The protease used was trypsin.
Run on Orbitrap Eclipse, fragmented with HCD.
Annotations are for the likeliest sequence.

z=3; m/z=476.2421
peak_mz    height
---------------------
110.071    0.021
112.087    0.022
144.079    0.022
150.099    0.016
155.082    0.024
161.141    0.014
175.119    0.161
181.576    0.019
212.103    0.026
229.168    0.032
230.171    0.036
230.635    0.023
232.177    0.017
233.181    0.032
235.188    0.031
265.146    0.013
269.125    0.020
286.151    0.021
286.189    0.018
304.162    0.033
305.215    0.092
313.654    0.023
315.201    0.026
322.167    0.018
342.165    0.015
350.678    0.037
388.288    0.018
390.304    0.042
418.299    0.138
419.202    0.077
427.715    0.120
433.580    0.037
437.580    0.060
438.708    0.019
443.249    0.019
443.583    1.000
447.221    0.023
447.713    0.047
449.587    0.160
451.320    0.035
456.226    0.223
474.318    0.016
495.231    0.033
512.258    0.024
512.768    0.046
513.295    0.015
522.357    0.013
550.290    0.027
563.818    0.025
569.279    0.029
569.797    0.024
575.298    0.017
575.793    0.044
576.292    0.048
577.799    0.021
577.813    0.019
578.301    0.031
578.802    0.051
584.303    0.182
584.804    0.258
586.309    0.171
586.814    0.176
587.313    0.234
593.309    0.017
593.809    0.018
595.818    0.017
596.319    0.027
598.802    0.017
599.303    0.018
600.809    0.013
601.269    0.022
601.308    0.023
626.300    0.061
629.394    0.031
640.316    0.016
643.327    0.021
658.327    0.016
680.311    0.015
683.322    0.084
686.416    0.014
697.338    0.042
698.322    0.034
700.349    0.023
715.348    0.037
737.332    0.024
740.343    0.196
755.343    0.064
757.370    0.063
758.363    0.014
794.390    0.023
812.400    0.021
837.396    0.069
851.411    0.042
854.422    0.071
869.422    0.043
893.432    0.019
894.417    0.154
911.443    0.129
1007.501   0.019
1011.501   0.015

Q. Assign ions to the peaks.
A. y1 = 175.119, y2 = 304.162, y3^2 = 230.635, b1 = 418.299, b4 = 629.394, b5 = 686.416, y2-H2O = 286.151, y4-H3PO4^2 = 265.146, y5-H3PO4 = 586.309, y6-H3PO4 = 643.327, y6-H3PO4^2 = 322.167, y7-H3PO4 = 700.349, y7-H3PO4^2 = 350.678, y8-H3PO4 = 757.370, y9-H3PO4 = 854.422, y9-H3PO4^2 = 427.715, y10-H3PO4 = 911.443, y10-H3PO4^2 = 456.226, b9-H3PO4^2 = 513.295, b10-H3PO4^2 = 577.813, a1 = 390.304, prec-H3PO4^3 = 443.583, int GP = 155.082, int GPG = 212.103, int GPGG = 269.125, immonium R-NH3 = 112.087, whole tag = 305.215

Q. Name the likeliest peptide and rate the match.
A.
#1 [TMTpro]-LGPGGGGS[Phospho]RER	high, 99%

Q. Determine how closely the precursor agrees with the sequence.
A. Calc. m/z 476.2423, error -0.4 ppm.

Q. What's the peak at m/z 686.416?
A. The peak at m/z 686.416 is assigned to b5, which represents the first 5 residues (LGPGG), charge 1+.

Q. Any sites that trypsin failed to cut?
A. 1 missed: after R9.

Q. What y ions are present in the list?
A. y1, y2 and y3.